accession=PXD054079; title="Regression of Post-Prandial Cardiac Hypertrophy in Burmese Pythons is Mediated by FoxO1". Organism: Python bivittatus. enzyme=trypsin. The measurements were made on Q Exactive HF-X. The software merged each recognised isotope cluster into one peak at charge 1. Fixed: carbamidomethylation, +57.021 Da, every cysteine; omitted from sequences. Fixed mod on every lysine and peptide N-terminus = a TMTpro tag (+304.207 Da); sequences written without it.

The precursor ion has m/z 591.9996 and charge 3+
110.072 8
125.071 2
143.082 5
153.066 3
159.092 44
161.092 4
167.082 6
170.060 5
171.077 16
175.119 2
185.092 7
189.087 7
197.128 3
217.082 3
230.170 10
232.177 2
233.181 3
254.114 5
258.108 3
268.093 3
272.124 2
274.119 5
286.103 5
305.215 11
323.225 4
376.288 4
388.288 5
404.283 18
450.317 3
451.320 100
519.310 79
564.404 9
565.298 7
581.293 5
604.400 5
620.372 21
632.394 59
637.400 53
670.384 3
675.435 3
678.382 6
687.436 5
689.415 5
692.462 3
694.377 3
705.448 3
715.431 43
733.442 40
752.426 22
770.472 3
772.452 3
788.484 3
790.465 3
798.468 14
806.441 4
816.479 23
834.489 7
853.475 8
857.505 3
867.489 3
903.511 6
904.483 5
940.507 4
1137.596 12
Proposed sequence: VDLTTSTDWK - very high
Elemental formula: C67[13C]14H130N14[15N]4O25; Explained intensity: 77%; Bond coverage: 9 of 9; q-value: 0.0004; From protein: O-acetyl-ADP-ribose deacetylase MACROD1 (LOC103064060, A0A9F2R434); Observed mass: 1772.977 Da; Order taken from the database: none
Labelled peaks: Imm-W (159.09), internal-TS-28 (161.09), internal-TS-18 (171.08), internal-TS (189.09), internal-TD (217.08), cleaved tag (305.22), a1 (376.29), b1 (404.28), y1 (451.32), b2 (519.31), a3 (604.40), y2-17 (620.37), b3 (632.39), y2 (637.40), a4 (705.45), b4-18 (715.43), b4 (733.44), y3 (752.43), b5-18 (816.48), b5 (834.49), y4 (853.48), b6-18 (903.51), y5 (940.51), b8 (1137.60)